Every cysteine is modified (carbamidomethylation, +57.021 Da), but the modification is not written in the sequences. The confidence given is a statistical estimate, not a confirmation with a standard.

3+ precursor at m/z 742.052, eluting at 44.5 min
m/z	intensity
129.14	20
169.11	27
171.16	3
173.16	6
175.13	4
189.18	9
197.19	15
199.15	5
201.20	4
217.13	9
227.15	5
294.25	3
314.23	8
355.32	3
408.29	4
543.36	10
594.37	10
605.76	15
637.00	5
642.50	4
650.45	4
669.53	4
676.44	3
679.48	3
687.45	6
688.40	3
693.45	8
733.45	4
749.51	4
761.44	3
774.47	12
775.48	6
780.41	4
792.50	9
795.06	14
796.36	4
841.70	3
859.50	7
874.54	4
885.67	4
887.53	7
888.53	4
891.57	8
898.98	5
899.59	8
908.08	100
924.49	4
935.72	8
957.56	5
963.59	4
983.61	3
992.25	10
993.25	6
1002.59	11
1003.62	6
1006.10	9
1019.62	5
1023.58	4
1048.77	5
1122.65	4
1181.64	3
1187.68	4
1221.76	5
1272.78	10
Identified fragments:
* 175.13 = y1+ +R
* 687.45 = y6+
* 774.47 = y7+ +S
* 887.53 = y8+ +L
* 1002.59 = y9+ +D
* 1187.68 = y11+ +GK
* 594.37 = y11++
* 733.45 = y13++ +DY
* 841.70 = y15++ +SE
* 935.72 = y17++ +TS
* 992.25 = y18++ +L
* 1048.77 = y19++ +L
* 355.32 = b3+ +KLL
* 543.36 = b5+ +TS
* 874.54 = b8+ +SED
* 1019.62 = b9-H2O+
* 688.40 = y6+ iso1
* 775.48 = y7+ iso1
* 888.53 = y8+ iso1
* 1003.62 = y9+ iso1
Shortlist:
1. KLLTSSEDYGKDLSGVENLR: 0.99
Modifications: none
Elemental formula: C95H158N26O35
Explained intensity: 24%
Cleavages seen: 12 of 19
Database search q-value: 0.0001
Source protein: Spectrin alpha chain (A0A913XIN2)
Residues: 1730-1749
Protein's organism: Exaiptasia diaphana
Residues the ladder does not order: T4-S5, S6-E7, G10-K11, G15-L19

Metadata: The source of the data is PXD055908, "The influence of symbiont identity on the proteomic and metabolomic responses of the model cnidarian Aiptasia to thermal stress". Sample: Exaiptasia diaphana. Sample conditions: material: host tissue fraction (symbionts removed). Proteolytic enzyme: trypsin. Instrument: Orbitrap Fusion Lumos; fragmentation: HCD. Fragment tolerance: 0.5 m/z.